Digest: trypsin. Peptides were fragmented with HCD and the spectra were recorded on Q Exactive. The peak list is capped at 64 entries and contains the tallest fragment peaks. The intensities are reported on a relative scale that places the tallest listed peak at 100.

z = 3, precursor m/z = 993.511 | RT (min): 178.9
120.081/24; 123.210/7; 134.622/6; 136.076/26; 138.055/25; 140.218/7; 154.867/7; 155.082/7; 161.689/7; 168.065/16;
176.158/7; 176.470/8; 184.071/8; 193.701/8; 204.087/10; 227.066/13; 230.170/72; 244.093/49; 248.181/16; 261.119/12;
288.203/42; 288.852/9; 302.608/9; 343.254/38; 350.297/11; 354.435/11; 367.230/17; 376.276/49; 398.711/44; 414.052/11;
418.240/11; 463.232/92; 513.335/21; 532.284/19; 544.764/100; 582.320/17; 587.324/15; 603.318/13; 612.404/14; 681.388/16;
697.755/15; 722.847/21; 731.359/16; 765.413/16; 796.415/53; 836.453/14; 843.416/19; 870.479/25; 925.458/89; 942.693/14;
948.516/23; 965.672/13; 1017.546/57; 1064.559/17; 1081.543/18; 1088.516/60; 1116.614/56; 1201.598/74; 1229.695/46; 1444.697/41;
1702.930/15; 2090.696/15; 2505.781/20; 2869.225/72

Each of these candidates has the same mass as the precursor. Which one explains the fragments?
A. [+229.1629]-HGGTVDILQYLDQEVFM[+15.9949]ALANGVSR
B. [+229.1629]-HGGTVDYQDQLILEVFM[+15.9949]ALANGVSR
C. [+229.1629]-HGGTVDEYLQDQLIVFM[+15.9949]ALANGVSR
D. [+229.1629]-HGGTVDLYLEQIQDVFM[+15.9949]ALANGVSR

C. Matches (b and y ions) = 9 for A, 9 for B, 17 for C and 9 for D.

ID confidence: 99%
Assignments:
imm(F): 120.081
imm(Y): 136.076
cleaved tag: 230.170
internal QD: 244.093
b1: 367.230
b6++: 398.711
y4: 418.240
b7++: 463.232
y5: 532.284
b8++: 544.764
b4: 582.320
y6: 603.318
b5: 681.388
b11++: 722.847
b6: 796.415
b13++: 843.416
y9-CH4SO: 870.479
b7: 925.458
y10-CH4SO: 1017.546
y10: 1081.543
b8: 1088.516
y11-CH4SO: 1116.614
b9: 1201.598
y12-CH4SO: 1229.695
b11: 1444.697